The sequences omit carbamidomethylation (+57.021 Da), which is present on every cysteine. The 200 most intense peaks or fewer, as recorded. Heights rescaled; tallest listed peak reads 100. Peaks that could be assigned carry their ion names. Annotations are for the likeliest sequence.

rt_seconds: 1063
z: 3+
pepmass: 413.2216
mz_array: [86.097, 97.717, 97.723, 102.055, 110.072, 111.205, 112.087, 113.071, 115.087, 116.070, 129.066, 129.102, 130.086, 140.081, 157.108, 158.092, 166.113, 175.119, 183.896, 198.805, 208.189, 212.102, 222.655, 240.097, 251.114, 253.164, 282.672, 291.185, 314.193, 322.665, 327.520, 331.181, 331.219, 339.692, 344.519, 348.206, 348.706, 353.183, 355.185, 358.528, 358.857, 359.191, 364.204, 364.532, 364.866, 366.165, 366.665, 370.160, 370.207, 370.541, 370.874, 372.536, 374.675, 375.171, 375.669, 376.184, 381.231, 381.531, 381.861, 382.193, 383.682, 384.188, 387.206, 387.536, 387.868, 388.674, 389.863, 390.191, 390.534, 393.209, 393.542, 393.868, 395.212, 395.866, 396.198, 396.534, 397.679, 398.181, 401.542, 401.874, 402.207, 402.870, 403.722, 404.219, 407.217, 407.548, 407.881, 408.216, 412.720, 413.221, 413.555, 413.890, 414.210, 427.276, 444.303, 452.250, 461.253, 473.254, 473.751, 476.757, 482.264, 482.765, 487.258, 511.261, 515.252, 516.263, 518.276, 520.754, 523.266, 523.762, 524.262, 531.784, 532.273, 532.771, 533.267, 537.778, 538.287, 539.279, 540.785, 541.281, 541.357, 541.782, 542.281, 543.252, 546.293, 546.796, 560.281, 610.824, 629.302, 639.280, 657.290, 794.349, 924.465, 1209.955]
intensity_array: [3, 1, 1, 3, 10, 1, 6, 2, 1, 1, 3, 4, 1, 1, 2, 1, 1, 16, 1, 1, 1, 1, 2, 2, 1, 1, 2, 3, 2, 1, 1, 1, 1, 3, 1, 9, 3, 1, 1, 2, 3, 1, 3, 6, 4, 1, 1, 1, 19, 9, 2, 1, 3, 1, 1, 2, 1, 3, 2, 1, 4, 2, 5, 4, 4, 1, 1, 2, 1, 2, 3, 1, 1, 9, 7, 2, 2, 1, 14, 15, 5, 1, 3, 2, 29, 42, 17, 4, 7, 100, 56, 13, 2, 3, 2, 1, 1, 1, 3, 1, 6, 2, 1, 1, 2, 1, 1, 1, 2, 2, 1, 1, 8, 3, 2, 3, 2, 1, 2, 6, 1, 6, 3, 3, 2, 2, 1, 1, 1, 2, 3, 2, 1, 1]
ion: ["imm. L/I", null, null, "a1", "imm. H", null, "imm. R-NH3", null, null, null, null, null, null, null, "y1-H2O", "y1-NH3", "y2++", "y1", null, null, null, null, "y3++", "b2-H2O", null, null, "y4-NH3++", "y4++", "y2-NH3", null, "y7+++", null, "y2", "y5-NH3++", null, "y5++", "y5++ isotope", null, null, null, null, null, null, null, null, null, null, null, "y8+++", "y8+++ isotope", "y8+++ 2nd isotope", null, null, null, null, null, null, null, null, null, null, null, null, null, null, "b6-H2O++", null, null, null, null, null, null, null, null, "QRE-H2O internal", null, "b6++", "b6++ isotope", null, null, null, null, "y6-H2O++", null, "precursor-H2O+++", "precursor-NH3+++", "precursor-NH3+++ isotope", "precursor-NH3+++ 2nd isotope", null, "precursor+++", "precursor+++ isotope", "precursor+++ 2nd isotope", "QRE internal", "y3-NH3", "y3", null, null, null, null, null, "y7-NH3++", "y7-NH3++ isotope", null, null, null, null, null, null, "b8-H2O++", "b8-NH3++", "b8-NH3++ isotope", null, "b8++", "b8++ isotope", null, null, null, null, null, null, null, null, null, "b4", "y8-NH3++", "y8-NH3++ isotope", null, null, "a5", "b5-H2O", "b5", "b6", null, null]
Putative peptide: EQRENHLRR, 99%
Mods: none | Molecular formula: C49H84N22O16 | Protein: Periplakin (PPL, O60437) | Position in protein: 1648-1656 | Taxon: Homo sapiens

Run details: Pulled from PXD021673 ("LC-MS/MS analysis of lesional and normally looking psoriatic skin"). The sample was taken from Homo sapiens. Conditions of this sample: material: healthy skin; clinical group: healthy volunteer. The digesting enzyme was trypsin. Note that the data were acquired on Q Exactive with HCD fragmentation.